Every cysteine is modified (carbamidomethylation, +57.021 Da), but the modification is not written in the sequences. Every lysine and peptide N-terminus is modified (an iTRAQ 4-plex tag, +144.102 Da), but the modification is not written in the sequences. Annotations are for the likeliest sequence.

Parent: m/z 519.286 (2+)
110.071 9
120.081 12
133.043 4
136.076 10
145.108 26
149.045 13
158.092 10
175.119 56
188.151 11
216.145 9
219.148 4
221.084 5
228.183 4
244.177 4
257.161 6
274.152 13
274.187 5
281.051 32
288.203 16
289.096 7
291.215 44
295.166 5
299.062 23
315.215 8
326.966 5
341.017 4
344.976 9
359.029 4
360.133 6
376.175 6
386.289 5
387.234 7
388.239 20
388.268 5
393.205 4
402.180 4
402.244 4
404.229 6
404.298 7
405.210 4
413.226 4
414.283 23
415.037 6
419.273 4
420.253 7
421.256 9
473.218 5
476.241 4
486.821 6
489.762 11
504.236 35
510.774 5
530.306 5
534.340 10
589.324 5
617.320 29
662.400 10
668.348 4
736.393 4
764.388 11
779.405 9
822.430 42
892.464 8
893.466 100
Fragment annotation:
175.119: y1 +R
274.187: y2 +V
421.256: y3 +F
534.340: y4 +I
662.400: y5 +Q
822.430: y6 +C
216.145: b1 +A
376.175: b2 +C
504.236: b3 +Q
617.320: b4 +I
764.388: b5 +F
158.092: y1-17
257.161: y2-17
404.229: y3-17
188.151: a1
476.241: a3
589.324: a4
736.393: a5
510.774: prec-17^2
402.180: internal CQI
120.081: imm(F)
133.043: imm(C(cam))
145.108: whole tag
Suggested sequence: ACQIFVR
Probability: 99%
PTMs: only the fixed ones; Molecular formula: C43[13C]3H76N13[15N]O11S; Explained intensity: 40%; Backbone bonds with an ion: 6 of 6; Protein match: Heterogeneous nuclear ribonucleoprotein M (Hnrnpm, Q9D0E1); Location: 651-657; Protein's organism: Mus musculus

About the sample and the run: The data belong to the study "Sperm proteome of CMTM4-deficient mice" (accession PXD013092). Species: Mus musculus. Sample conditions: material: sperm; itraq mix: Cmtm4 knockout and wild type. Proteolytic enzyme: trypsin. Source instrument: Q Exactive.